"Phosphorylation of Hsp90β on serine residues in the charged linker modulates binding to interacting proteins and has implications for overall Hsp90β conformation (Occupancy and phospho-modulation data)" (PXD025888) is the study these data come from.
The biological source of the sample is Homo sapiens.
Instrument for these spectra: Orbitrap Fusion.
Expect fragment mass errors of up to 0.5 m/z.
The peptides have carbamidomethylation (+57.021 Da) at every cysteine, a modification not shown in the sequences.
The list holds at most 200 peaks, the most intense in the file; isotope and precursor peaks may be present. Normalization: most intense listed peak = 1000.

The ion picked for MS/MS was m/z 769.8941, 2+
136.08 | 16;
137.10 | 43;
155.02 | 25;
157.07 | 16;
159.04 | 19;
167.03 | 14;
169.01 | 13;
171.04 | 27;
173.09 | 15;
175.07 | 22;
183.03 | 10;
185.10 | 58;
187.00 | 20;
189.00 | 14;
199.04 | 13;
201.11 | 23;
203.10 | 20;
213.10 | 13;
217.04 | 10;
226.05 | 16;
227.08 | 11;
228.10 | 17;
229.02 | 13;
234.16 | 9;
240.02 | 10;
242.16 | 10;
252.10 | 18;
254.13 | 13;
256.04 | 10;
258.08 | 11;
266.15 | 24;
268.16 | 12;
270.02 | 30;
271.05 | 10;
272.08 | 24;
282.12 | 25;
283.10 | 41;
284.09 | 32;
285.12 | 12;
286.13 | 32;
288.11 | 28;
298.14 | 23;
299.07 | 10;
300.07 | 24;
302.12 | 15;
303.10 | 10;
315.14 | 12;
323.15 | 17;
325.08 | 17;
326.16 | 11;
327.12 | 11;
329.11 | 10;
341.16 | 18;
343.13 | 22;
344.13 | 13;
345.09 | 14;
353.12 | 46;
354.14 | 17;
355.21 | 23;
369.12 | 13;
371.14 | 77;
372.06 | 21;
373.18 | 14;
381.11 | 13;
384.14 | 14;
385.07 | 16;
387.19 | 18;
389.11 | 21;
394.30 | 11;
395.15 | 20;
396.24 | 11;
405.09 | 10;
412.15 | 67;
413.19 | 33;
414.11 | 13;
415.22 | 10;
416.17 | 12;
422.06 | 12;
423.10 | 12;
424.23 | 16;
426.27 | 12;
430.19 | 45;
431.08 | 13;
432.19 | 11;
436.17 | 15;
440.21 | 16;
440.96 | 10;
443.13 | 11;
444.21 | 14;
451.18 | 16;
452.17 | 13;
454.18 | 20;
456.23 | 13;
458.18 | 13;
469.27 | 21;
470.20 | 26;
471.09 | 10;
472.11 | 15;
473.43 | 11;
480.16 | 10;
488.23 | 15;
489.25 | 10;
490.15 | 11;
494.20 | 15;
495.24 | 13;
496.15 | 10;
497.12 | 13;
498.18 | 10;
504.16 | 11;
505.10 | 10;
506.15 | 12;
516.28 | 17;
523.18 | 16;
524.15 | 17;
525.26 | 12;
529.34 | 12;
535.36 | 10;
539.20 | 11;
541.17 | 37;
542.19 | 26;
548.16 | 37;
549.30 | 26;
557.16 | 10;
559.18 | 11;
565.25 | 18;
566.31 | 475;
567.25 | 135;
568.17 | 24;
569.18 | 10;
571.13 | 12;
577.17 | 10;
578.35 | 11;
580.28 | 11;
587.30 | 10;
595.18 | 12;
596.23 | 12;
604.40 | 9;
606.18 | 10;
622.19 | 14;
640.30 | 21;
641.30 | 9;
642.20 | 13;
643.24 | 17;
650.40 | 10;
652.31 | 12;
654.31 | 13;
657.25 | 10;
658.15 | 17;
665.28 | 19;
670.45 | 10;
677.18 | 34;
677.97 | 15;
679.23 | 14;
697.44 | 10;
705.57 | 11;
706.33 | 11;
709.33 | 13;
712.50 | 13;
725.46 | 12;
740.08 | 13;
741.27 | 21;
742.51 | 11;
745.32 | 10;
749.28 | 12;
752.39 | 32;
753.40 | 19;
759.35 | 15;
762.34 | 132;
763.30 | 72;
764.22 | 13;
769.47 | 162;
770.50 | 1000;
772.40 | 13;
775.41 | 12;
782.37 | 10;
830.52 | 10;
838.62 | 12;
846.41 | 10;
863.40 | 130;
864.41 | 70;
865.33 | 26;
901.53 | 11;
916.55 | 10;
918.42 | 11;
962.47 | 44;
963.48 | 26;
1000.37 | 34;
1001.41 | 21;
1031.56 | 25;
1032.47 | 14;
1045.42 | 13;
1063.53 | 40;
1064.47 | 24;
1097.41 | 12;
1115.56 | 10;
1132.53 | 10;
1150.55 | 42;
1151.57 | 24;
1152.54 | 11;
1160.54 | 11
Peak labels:
566.31  y5
567.25  y5 isotope
762.34  y7
863.40  y8
371.14  b4-H2O
763.30  y7 isotope
864.41  y8 isotope
412.15  y3
962.47  y9
137.10  y1-H2O
1150.55  y11
1063.53  y10
270.02  b3-H2O
288.11  b3
963.48  y9 isotope
1151.57  y11 isotope
1064.47  y10 isotope
372.06  b4-H2O isotope
469.27  y4
389.11  b4
187.00  b2
159.04  a2
665.28  y6
458.18  b5-H2O
169.01  b2-H2O
559.18  b6-H2O
577.17  b6
What it could be:
  ADTTSTVTPVPGQEK(+8.01) (confidence 99%)
Formula: C58[13C]6H107N15[15N]2O26; Calculated monoisotopic mass: 1537.7715 Da; Precursor error: +1.4 ppm; Matched intensity: 30%; Residues whose order the peaks leave open: A1-D2, Q13-K15